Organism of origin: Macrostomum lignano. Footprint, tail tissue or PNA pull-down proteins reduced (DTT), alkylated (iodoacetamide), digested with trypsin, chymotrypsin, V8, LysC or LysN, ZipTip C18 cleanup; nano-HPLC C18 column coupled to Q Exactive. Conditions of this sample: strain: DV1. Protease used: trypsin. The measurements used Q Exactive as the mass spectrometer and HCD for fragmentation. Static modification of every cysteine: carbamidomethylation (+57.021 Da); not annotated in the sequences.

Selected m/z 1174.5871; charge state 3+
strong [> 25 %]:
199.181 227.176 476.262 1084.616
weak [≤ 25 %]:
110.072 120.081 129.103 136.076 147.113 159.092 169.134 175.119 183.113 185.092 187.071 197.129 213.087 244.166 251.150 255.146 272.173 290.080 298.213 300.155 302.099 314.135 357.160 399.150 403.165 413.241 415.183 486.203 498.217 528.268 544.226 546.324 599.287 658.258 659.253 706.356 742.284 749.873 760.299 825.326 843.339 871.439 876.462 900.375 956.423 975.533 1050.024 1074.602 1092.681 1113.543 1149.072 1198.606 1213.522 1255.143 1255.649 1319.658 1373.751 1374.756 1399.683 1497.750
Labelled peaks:
m/z 175.119: y1
m/z 272.173: y2
m/z 476.262: y4
m/z 1084.616: y10
m/z 871.439: y15^2
m/z 1113.543: y19^2
m/z 1149.072: y20^2
m/z 1198.606: y21^2
m/z 1255.143: y22^2
m/z 1319.658: y23^2
m/z 1399.683: y24^2
m/z 1497.750: y26^2
m/z 227.176: b2
m/z 298.213: b3
m/z 413.241: b4
m/z 528.268: b5
m/z 255.146: y2-NH3
m/z 199.181: a2
m/z 169.134: internal-PV-CO
m/z 185.092: internal-DP-CO
m/z 187.071: internal-AD
m/z 197.129: internal-PV
m/z 213.087: internal-DP
m/z 290.080: internal-CE
m/z 300.155: internal-IAD
m/z 302.099: internal-ADD
m/z 357.160: internal-PVC
m/z 399.150: internal-ADDP
m/z 403.165: internal-CEL
m/z 415.183: internal-IADD
m/z 486.203: internal-PVCE
m/z 599.287: internal-PVCEL
m/z 120.081: imm(F)
m/z 1255.649: y22^2 isotope
Interpretation: LIADDPVCELVAQQLDRPECDPGILLDGFPR
ID confidence: 99%
Modified residues: only the fixed ones
Elemental formula: C153H245N41O50S2
Theoretical neutral mass: 3520.7330 Da
Share of listed intensity explained: 73%
Precursor neutral mass: 3520.739 Da